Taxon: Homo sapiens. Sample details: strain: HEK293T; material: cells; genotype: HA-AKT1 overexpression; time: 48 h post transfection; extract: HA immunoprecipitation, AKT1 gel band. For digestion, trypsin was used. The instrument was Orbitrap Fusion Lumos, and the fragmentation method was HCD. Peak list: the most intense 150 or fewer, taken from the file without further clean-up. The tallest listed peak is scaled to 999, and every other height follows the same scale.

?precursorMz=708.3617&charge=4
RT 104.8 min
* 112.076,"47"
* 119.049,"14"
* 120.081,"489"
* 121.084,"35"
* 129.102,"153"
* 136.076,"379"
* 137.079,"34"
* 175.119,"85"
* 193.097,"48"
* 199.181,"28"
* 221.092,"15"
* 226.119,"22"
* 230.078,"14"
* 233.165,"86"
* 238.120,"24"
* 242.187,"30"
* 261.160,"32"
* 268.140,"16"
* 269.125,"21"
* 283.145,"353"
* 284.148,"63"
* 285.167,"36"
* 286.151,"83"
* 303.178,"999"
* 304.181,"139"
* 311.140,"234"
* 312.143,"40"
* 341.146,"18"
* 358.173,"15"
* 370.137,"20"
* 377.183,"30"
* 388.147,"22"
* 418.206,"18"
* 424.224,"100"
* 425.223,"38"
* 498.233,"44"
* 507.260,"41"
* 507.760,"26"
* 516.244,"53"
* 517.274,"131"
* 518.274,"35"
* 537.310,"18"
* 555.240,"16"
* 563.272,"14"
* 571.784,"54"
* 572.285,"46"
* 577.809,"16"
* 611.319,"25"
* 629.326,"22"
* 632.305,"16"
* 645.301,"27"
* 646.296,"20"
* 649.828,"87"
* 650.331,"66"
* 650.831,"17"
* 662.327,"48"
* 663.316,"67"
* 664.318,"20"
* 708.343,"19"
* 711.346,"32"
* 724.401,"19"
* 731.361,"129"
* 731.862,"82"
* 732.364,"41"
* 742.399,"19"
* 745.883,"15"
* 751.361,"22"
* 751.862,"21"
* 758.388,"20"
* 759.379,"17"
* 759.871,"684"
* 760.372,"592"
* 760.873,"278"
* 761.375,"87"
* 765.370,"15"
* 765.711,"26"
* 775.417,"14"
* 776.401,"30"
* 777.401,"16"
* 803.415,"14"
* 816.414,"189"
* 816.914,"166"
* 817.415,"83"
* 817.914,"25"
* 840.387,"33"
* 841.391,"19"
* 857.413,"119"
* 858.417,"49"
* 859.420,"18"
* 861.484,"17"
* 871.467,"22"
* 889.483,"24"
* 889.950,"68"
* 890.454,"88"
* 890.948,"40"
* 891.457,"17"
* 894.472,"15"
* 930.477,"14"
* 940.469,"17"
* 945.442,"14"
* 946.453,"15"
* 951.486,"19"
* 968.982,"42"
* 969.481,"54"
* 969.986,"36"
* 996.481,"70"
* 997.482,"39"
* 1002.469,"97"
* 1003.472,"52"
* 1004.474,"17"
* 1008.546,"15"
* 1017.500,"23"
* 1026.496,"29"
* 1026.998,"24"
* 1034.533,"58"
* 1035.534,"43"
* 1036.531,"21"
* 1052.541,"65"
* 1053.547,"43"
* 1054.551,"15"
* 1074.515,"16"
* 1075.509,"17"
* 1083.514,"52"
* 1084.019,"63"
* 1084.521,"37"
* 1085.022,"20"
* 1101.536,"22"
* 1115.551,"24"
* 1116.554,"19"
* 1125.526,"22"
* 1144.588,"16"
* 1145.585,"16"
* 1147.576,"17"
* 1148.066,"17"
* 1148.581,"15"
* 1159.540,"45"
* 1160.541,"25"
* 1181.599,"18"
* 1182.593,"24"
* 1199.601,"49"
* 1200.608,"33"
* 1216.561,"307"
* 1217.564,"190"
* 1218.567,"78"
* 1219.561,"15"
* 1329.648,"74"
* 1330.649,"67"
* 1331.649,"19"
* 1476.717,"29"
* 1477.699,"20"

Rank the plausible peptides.
YFLLKNDGTFIGYK[+27.9949]ERPQDVDQR
Conf.: fairly confident

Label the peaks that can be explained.
immonium F: 120.081
immonium F 13C: 121.084
immonium Y: 136.076
immonium Y 13C: 137.079
y1: 175.119
internal-GY-CO: 193.097
internal-GY: 221.092
internal-PQ: 226.119
internal-ND: 230.078
internal-FL-CO: 233.165
internal-LK: 242.187
internal-FL: 261.160
a2: 283.145
a2 13C: 284.148
y2-H2O: 285.167
y2-NH3: 286.151
y2: 303.178
y2 13C: 304.181
b2: 311.140
b2 13C: 312.143
internal-PQD: 341.146
internal-KND: 358.173
internal-GYK[+27.9949]: 377.183
internal-NDGT: 388.147
y3: 418.206
b3: 424.224
y8++: 507.260
y8++ 13C: 507.760
y4: 517.274
y4 13C: 518.274
b4: 537.310
internal-PQDVD: 555.240
y9-NH3++: 563.272
y9++: 571.784
y9++ 13C: 572.285
y5: 632.305
y10++: 649.828
y10++ 13C: 650.331
y10++ 13C2: 650.831
y11++: 731.361
y11++ 13C: 731.862
y11++ 13C2: 732.364
y12-NH3++: 751.361
y12-NH3++ 13C: 751.862
b13-NH3++: 758.388
y12++: 759.871
y12++ 13C: 760.372
y12++ 13C2: 760.873
y12++ 13C3: 761.375
y19+++: 765.370
y19+++ 13C: 765.711
y13++: 816.414
y13++ 13C: 816.914
y13++ 13C2: 817.415
y13++ 13C3: 817.914
y7-NH3: 840.387
y7-NH3 13C: 841.391
y7: 857.413
y7 13C: 858.417
y7 13C2: 859.420
y14++: 889.950
y14++ 13C: 890.454
b7: 894.472
y15++: 940.469
b8: 951.486
y16++: 968.982
y16++ 13C: 969.481
y16++ 13C2: 969.986
y8-NH3: 996.481
y8-NH3 13C: 997.482
y17-H2O++: 1017.500
y17++: 1026.496
y17++ 13C: 1026.998
b9-H2O: 1034.533
b9-H2O 13C: 1035.534
b9-H2O 13C2: 1036.531
b9: 1052.541
b9 13C: 1053.547
b9 13C2: 1054.551
y18-H2O++: 1074.515
y18++: 1083.514
y18++ 13C: 1084.019
y18++ 13C2: 1084.521
y18++ 13C3: 1085.022
y9-NH3: 1125.526
y19++: 1147.576
b10-H2O: 1181.599
b10-NH3: 1182.593
b10: 1199.601
b10 13C: 1200.608

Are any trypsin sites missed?
The peptide has 1, after K5.